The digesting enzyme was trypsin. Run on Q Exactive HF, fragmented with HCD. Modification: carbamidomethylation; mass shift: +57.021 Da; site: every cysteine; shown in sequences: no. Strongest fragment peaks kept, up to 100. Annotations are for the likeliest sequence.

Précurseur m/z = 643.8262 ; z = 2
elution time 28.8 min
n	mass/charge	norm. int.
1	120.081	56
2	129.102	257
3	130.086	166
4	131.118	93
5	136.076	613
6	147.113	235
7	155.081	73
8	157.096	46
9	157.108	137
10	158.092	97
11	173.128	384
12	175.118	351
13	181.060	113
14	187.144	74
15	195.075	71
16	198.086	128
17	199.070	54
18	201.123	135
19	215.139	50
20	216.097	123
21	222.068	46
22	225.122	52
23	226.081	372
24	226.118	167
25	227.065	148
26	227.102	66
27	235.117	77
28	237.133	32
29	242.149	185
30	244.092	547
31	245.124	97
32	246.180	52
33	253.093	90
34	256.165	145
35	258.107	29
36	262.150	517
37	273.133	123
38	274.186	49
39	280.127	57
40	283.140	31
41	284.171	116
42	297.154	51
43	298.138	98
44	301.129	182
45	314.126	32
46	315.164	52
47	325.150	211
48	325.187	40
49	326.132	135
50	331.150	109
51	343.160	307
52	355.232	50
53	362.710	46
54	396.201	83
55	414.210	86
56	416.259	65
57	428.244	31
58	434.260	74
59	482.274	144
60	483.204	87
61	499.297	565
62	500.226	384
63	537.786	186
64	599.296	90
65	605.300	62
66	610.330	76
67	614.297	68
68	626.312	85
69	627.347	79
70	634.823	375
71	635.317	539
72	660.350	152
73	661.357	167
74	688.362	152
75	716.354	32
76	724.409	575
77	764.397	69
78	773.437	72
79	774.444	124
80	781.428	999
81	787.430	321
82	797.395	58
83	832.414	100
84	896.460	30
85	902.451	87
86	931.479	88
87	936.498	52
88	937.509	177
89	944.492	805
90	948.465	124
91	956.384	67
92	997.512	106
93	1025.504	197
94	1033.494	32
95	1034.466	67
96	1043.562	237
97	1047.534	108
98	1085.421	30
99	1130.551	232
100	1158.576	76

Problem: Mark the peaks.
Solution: [(175.118, "y1"), (262.150, "y2"), (688.362, "y6"), (787.430, "y7"), (902.451, "y8"), (1033.494, "y9"), (1130.551, "y10"), (500.226, "b4"), (599.296, "b5"), (797.395, "b7"), (896.460, "b8"), (1025.504, "b9"), (157.108, "y1-H2O"), (158.092, "y1-NH3"), (245.124, "y2-NH3"), (237.133, "b2-NH3"), (483.204, "b4-NH3"), (997.512, "a9"), (634.823, "parent-H2O 2+"), (635.317, "parent-NH3 2+")]

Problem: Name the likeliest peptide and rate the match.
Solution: RPMDVPTVESR
Probability correct: 99%
Probably co-isolated: QDVYGPQPQVR, 2+, precursor 643.83. Ions: b2 244.092, y2 274.186, b3 343.160, y4 499.297, y6 724.409, y7 781.428, y8 944.492, y9 1043.562